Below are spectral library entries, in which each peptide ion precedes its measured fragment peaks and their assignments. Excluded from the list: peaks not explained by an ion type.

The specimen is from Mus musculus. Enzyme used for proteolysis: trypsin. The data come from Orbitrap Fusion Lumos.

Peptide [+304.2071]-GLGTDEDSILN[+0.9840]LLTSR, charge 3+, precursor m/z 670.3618
'175.119','1772' y1
'245.076','1769' DE internal
'305.214','1884' cleaved tag
'362.235','2617' b1
'363.198','2483' y3
'475.319','4028' b2
'476.282','2467' y4
'532.341','2971' b3
'589.366','6514' y5
'633.388','3318' b4
'704.393','6748' y6
'748.415','5757' b5
'817.476','10000' y7
'877.457','2113' b6
'930.559','1597' y8
'992.483','2886' b7
'1017.591','1786' y9
'1061.504','5664' b8-18
'1079.515','4316' b8
P(correct): 99%

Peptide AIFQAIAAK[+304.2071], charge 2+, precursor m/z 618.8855
'120.081','6170' F immonium
'157.133','2674' a2
'185.128','2481' b2
'200.103','1027' QA internal
'256.165','1277' AIA internal
'276.134','6441' FQ internal
'305.214','2986' cleaved tag
'313.186','793' QAI internal
'332.197','849' b3
'347.171','3969' FQA internal
'389.216','762' IFQ internal
'451.319','9593' y1
'460.255','1120' b4
'522.356','6777' y2
'531.292','1466' b5
'593.393','10000' y3
'706.477','4260' y4
'777.514','2859' y5
P(correct): 99%

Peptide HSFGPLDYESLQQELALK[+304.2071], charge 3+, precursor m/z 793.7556
'110.071','1764' H immonium
'120.080','1498' F immonium
'136.075','3242' Y immonium
'225.097','986' b2
'240.097','1633' QE-18 internal
'257.124','885' QQ internal
'258.108','1147' QE internal
'305.213','1796' cleaved tag
'451.319','10000' y1
'564.403','6245' y2
'635.440','4595' y3
'639.323','1404' b6
'748.523','2065' y4
'754.350','4180' b7
'917.414','1437' b8
'1046.454','2072' b9
'1115.477','3545' b10-18
'1133.486','2412' b10
'1228.560','1589' b11-18
'1246.571','1414' b11
'1374.627','1062' b12
P(correct): 99%

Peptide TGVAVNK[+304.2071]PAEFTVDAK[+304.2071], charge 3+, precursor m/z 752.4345
'120.080','1343' F immonium
'159.076','2066' b2
'240.134','973' b3-18
'258.144','5169' b3
'298.139','3044' PAE internal
'305.214','10000' cleaved tag
'329.181','2038' b4
'451.319','9404' y1
'522.356','5958' y2
'637.384','4373' y3
'717.457','1062' AVNK[+304.2071] internal
'736.452','2396' y4
'837.496','1893' y5
'984.568','1528' y6
'1281.698','977' y9
P(correct): 99%

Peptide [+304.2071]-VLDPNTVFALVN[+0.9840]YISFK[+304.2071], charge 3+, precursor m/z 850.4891
'120.080','1003' F immonium
'136.075','521' Y immonium
'212.102','764' PN internal
'219.112','439' FA internal
'295.140','1671' PNT-18 internal
'305.214','595' cleaved tag
'313.151','467' PNT internal
'328.186','399' LVN[+0.9840] internal
'332.196','350' FAL internal
'404.282','1054' b1
'451.319','3770' y1
'517.366','1099' b2
'598.387','2352' y2
'632.393','9043' b3
'685.419','4556' y3
'729.445','893' b4
'798.503','1659' y4
'843.487','2354' b5
'916.540','748' a6
'926.524','10000' b6-18
'944.535','7744' b6
'961.565','765' y5
'1015.609','312' a7
'1025.592','8545' b7-18
'1043.603','3953' b7
'1076.592','1099' y6
'1175.660','443' y7
'1190.671','2233' b8
'1261.708','1259' b9
P(correct): 99%